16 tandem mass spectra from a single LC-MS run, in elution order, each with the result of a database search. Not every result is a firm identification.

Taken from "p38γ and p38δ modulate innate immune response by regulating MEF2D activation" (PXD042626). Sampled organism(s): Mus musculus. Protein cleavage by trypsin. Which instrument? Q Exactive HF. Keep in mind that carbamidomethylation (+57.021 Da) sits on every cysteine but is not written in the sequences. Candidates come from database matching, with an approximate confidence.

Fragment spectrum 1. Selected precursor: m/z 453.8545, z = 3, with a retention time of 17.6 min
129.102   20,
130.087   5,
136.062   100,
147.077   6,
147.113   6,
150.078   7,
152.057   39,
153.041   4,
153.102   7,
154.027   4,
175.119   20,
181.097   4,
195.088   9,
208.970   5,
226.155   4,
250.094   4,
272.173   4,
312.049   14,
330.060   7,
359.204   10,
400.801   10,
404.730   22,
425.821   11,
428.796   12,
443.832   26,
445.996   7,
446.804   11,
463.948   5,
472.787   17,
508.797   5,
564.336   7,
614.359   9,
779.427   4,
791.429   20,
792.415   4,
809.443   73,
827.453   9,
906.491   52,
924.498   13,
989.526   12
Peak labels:
175.119: y1
359.204: y3
809.443: y7-H2O
827.453: y7
906.491: y8-H2O
924.498: y8
Leading candidate: S[Phospho]ST[Phospho]PPRQSPSR (0.20); or SS[Phospho]T[Phospho]PPRQSPSR (0.20); or SST[Phospho]PPRQS[Phospho]PSR (0.15); or S[Phospho]STPPRQS[Phospho]PSR (0.15)

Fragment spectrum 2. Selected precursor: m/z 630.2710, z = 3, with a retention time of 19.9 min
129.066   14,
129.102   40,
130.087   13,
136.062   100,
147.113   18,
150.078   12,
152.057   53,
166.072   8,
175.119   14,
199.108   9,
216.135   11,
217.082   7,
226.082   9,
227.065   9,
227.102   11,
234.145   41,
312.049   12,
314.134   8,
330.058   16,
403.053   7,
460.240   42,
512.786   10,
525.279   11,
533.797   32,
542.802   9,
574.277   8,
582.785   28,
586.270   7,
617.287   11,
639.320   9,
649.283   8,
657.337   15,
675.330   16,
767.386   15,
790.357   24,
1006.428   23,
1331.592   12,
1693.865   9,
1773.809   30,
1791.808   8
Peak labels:
129.102: y1-H2O
130.087: y1-NH3
147.113: y1
216.135: y2-H2O
234.145: y2
314.134: internal PES
460.240: y4
574.277: y5
657.337: b6-H3PO4
675.330: y6
790.357: y7
1006.428: y9
1331.592: b12-H3PO4
Leading candidate: S[Phospho]SSREKQSEDTNPESK (0.40); or SSS[Phospho]REKQSEDTNPESK (0.35); or SS[Phospho]SREKQSEDTNPESK (0.25)

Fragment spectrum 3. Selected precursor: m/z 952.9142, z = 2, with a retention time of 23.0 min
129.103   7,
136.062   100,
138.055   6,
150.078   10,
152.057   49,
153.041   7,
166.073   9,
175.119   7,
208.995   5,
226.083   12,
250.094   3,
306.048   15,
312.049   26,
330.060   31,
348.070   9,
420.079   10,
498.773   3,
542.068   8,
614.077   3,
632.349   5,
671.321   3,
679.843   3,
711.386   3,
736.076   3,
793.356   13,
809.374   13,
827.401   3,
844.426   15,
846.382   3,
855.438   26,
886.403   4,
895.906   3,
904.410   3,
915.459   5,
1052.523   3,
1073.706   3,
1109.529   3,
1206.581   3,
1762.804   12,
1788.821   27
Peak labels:
129.103: y1-H2O
632.349: y5
793.356: y14-H2O^2
827.401: y7-NH3
844.426: y7
915.459: y8
1052.523: y9
1109.529: y10
1206.581: y11
Leading candidate: AETET[Phospho]SPGHAPDRQNSK (0.40); or AETETS[Phospho]PGHAPDRQNSK (0.30); or AET[Phospho]ETSPGHAPDRQNSK (0.20)

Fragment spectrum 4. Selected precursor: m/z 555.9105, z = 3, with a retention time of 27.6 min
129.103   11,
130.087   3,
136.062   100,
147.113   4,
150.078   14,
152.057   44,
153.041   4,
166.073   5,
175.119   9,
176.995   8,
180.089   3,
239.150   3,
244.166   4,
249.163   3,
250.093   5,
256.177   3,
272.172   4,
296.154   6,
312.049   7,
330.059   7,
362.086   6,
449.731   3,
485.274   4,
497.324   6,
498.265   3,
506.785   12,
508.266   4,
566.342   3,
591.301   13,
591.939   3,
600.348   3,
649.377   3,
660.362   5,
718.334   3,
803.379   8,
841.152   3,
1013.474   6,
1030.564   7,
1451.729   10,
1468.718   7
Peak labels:
129.103: y1-H2O
130.087: y1-NH3
147.113: y1
239.150: b2-NH3
249.163: y4^2
256.177: b2
296.154: b5-H3PO4^2
497.324: y4
508.266: b4
566.342: y5-H3PO4
591.301: b5-H3PO4
803.379: b7-H3PO4
Leading candidate: VRHDT[Phospho]PDTS[Phospho]PPRK (0.90); or VRHDT[Phospho]PDT[Phospho]SPPRK (0.05)
Error: +1.4 ppm | Intensity explained: 18% | Backbone bonds with an ion: 4 of 12 | Residues the ladder does not order: V1-R2, H3-D4, T5-S9, P10-R12

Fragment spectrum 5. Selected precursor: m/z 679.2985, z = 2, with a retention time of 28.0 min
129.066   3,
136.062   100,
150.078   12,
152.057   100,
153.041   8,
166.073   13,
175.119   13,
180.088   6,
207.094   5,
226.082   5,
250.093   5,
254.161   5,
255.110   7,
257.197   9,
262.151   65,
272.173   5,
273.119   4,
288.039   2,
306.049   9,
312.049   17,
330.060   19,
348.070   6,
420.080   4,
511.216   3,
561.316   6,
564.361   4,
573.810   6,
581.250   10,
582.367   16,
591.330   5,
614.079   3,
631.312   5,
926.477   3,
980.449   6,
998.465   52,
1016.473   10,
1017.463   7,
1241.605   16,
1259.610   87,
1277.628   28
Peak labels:
129.066: b2
175.119: y1
255.110: b4-H2O
262.151: y2
273.119: b4
998.465: b12-H3PO4
Leading candidate: GASGGTGGRS[Phospho]LDSR (0.70); or GASGGT[Phospho]GGRSLDSR (0.15)

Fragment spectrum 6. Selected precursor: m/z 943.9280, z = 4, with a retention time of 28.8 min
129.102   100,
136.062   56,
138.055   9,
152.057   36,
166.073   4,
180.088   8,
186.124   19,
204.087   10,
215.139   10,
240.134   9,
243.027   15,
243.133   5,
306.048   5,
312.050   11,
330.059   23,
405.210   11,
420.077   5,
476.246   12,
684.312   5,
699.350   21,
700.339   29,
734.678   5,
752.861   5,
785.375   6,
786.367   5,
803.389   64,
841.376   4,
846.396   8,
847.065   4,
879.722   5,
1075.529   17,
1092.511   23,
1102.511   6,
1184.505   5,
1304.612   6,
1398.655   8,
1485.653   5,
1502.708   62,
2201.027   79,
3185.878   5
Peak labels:
129.102: y1-H2O
186.124: internal GK
215.139: a2
243.133: b2
405.210: y4
476.246: y5
684.312: b6-NH3
785.375: y8-H2O
786.367: y8-NH3
803.389: y8
1075.529: y11
1092.511: y24-NH3^2
1184.505: b23^2
1304.612: y14
1485.653: b30^2
1502.708: y16
2201.027: y24
Leading candidate: LEKSDQS[Phospho]STEDSGKPTGGNSGKPTGGDSGKPTEAGSNK (0.10); or LEKSDQSSTEDS[Phospho]GKPTGGNSGKPTGGDSGKPTEAGSNK (0.10); or LEKSDQSS[Phospho]TEDSGKPTGGNSGKPTGGDSGKPTEAGSNK (0.10); or LEKSDQSSTEDSGKPTGGNS[Phospho]GKPTGGDSGKPTEAGSNK (0.10)

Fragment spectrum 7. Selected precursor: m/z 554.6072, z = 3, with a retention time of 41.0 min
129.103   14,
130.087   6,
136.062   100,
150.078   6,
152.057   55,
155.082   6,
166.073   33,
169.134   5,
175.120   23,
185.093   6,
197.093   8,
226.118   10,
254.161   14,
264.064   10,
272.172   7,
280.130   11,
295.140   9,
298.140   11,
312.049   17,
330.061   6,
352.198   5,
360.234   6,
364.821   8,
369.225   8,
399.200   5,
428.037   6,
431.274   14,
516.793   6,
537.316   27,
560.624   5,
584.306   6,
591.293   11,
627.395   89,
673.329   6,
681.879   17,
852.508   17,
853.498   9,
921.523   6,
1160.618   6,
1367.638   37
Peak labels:
175.120: y1
197.093: b2-H2O
298.140: b3-H2O
360.234: y3
431.274: y4
627.395: y6
852.508: y8
921.523: y9-H3PO4
Leading candidate: [Acetyl]-ATTAQQS[Phospho]PQPVAGKR (0.85)
Error: +3.8 ppm | Intensity explained: 27% | Backbone bonds with an ion: 5 of 14 | Residues the ladder does not order: A1-S7, P8-Q9, P10-V11, G13-K14

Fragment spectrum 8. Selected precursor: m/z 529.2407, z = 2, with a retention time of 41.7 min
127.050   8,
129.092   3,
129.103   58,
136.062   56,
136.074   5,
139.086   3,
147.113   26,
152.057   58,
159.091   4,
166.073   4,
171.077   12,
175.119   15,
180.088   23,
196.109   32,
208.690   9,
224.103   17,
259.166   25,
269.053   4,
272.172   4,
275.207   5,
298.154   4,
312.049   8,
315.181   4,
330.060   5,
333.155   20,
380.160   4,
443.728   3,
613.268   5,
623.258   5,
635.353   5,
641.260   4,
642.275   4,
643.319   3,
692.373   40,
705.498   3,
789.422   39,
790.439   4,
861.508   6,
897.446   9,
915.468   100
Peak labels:
129.103: y1-H2O
147.113: y1
159.091: imm(W)
171.077: b2-H3PO4
269.053: b2
275.207: y2
635.353: y5
643.319: internal PGSSWK
692.373: y6
789.422: y7
Leading candidate: TS[Phospho]PGSSWKK (0.75); or T[Phospho]SPGSSWKK (0.25)

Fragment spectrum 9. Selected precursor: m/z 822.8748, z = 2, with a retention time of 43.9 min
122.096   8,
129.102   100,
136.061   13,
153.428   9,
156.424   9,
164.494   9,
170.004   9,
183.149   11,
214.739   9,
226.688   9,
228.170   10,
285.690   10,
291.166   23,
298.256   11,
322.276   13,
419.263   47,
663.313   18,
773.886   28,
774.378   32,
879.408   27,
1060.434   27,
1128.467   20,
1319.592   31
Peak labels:
129.102: y1-H2O
228.170: b2
291.166: y3
419.263: y4
773.886: prec-H3PO4^2
774.378: y7-H2O
879.408: y8
1319.592: y12-H3PO4
Leading candidate: KVELS[Phospho]ESEEDKGSK (0.85); or KVELSES[Phospho]EEDKGSK (0.05)
Error: +3.6 ppm | Intensity explained: 62% | Backbone bonds with an ion: 4 of 13 | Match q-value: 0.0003 | Residues the ladder does not order: K1-V2, E3-E6, S7-D10, G12-K14

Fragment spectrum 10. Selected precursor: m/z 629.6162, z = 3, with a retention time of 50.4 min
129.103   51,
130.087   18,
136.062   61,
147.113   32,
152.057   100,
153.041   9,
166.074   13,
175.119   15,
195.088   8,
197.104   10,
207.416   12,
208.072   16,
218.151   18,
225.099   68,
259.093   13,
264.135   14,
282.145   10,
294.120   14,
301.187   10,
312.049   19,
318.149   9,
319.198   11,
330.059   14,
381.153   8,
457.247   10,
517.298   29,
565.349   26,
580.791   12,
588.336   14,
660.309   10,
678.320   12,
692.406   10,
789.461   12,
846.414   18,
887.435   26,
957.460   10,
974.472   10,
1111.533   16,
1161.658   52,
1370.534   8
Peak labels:
129.103: y1-H2O
130.087: y1-NH3
147.113: y1
197.104: a2
218.151: y2
225.099: b2
294.120: b3-H3PO4
301.187: y3-H2O
319.198: y3
381.153: b4-H3PO4
517.298: y5
588.336: y6
678.320: b7-H3PO4
846.414: y8
957.460: y9-NH3
974.472: y9
1111.533: y10
1370.534: b12
Leading candidate: SHS[Phospho]SPSLHQEEAPTTAK (0.50); or SHSS[Phospho]PSLHQEEAPTTAK (0.35); or SHSSPS[Phospho]LHQEEAPTTAK (0.10)

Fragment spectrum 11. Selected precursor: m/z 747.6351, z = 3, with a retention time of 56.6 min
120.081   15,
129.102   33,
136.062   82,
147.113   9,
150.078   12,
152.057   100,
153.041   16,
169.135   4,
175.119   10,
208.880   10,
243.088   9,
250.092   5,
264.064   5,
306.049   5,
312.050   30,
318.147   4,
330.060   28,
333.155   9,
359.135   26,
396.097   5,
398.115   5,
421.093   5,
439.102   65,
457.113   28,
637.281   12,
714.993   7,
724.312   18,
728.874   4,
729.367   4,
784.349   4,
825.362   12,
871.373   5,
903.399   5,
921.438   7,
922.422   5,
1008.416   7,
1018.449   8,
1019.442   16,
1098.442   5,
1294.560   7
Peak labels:
120.081: imm(F)
129.102: y1-H2O
147.113: y1
637.281: y7
724.312: y8
825.362: y9
Leading candidate: AGFS[Phospho]PDSSKADSDATSSGGSDSK (0.45); or AGFSPDSS[Phospho]KADSDATSSGGSDSK (0.05)

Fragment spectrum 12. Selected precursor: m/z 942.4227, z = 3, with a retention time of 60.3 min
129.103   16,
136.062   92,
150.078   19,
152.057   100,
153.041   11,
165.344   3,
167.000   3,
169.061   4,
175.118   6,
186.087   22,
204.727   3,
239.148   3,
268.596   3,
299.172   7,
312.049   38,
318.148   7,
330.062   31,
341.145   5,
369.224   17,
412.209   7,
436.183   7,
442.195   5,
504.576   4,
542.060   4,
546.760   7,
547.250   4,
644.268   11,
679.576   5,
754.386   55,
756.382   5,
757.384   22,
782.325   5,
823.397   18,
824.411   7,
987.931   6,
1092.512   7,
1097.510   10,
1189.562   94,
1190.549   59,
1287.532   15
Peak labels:
169.061: b2-NH3
175.118: y1
186.087: b2
299.172: b3
341.145: internal DPQ
369.224: y3
412.209: y9-H3PO4^2
442.195: internal PSQE
546.760: y12-H3PO4^2
644.268: y13^2
754.386: y8
757.384: b7
823.397: y9-H3PO4
1092.512: y12-H3PO4
1097.510: b10
1189.562: y13-H3PO4
1287.532: y13
Leading candidate: GQLQSKDPQDPSQEPGPDS[Phospho]PGGSSPPR (0.90)
Error: +5.7 ppm | Intensity explained: 42% | Backbone bonds with an ion: 8 of 26 | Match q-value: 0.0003 | Residues the ladder does not order: G1-Q2, Q4-D7, P8-D10, P11-E14, P15-S19, P20-S24

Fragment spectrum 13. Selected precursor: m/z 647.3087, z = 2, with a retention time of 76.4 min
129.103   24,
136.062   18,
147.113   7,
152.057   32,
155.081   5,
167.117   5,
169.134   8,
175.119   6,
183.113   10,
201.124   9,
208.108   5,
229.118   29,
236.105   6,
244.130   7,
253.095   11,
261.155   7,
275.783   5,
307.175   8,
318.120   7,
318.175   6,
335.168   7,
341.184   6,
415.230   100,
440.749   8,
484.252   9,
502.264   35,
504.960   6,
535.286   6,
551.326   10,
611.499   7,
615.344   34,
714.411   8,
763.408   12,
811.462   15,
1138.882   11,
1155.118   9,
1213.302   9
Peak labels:
129.103: y1-H2O
147.113: y1
155.081: internal PG
201.124: a2
229.118: b2
244.130: y2-NH3
261.155: y2
318.175: y3
415.230: y4
440.749: y9-H3PO4^2
484.252: y5-H2O
502.264: y5
615.344: y6
714.411: y7
811.462: y8
Leading candidate: LDSS[Phospho]PVLSPGNK (0.95)
Error: +1.2 ppm | Intensity explained: 60% | Backbone bonds with an ion: 9 of 11 | Residues the ladder does not order: L1-D2, S3-S4

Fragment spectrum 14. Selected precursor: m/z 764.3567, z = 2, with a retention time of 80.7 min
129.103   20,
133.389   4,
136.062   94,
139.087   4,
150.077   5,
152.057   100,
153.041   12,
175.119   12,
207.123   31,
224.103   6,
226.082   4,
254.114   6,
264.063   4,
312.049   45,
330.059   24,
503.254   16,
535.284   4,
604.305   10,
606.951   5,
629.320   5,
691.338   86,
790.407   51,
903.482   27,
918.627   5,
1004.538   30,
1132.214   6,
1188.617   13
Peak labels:
175.119: y1
503.254: y5
604.305: y6
629.320: y13-H3PO4^2
691.338: y7
790.407: y8
903.482: y9
1004.538: y10
1188.617: y12
Leading candidate: ATS[Phospho]PSTLVSTGPSSR (0.90); or AT[Phospho]SPSTLVSTGPSSR (0.05)
Error: +0.7 ppm | Intensity explained: 40% | Backbone bonds with an ion: 8 of 14 | Residues the ladder does not order: A1-S3, P4-S5, G11-S14

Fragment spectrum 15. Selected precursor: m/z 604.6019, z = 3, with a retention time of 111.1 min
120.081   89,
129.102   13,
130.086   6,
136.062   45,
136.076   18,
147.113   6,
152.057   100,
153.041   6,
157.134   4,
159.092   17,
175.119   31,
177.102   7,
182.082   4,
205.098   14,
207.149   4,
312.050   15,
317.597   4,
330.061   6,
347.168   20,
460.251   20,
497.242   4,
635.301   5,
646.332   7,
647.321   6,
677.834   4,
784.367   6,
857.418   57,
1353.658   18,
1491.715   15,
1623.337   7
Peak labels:
120.081: imm(F)
159.092: imm(W)
175.119: y1
177.102: a2
205.098: b2
347.168: y3
460.251: y4
646.332: y5
1353.658: y11
Leading candidate: FGSS[Phospho]PQRDPNWIGDR (0.75); or FGS[Phospho]SPQRDPNWIGDR (0.20)

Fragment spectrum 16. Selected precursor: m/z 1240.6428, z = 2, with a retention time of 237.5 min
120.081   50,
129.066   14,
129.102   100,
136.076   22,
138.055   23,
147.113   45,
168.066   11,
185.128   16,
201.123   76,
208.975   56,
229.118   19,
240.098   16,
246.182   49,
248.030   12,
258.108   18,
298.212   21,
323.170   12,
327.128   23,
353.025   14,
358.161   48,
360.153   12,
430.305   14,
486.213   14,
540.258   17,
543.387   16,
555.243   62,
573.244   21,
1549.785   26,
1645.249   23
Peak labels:
120.081: imm(F)
129.102: y1-H2O
147.113: y1
185.128: internal AL
201.123: a2
229.118: b2
240.098: internal EQ-H2O
246.182: y2
258.108: internal EQ
298.212: internal ALL
358.161: b3
430.305: y4
543.387: y5
555.243: b5-H2O
Leading candidate: DIEQSIKSETSGSFEDALLAIVK (0.90)
Error: +0.7 ppm | Intensity explained: 65% | Backbone bonds with an ion: 6 of 22 | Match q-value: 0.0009 | Residues the ladder does not order: D1-I2, Q4-L18, A20-I21